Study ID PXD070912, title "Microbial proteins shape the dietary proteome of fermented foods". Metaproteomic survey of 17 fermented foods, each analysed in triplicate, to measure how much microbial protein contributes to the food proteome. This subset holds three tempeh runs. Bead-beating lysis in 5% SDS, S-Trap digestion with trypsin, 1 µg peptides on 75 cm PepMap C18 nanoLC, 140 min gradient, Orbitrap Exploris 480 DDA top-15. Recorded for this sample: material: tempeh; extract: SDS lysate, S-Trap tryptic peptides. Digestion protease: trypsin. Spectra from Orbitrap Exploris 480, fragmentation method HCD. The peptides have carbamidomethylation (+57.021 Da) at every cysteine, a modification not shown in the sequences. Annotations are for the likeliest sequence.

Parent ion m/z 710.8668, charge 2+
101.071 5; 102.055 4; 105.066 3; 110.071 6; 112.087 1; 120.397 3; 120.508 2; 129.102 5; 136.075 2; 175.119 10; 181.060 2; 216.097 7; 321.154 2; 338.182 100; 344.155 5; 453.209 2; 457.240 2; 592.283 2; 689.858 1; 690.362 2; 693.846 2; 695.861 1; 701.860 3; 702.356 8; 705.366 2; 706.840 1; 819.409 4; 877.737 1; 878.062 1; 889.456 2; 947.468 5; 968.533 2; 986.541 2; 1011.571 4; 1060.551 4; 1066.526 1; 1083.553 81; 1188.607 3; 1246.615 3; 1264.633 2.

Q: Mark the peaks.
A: 101.071 -> imm Q, 112.087 -> imm R-NH3, 136.075 -> imm Y, 175.119 -> y1, 216.097 -> b2, 321.154 -> y2-NH3, 338.182 -> y2, 344.155 -> b3, 453.209 -> y3, 457.240 -> b4, 592.283 -> y4-NH3, 701.860 -> p-H2O(2+), 702.356 -> p-NH3(2+), 705.366 -> y5-NH3, 819.409 -> y6-NH3, 947.468 -> y7-NH3, 968.533 -> b8, 1060.551 -> y8-NH3, 1066.526 -> b9-NH3, 1083.553 -> b9, 1188.607 -> y9-NH3, 1246.615 -> b10

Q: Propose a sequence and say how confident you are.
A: SQQLQNLRDYR (secure)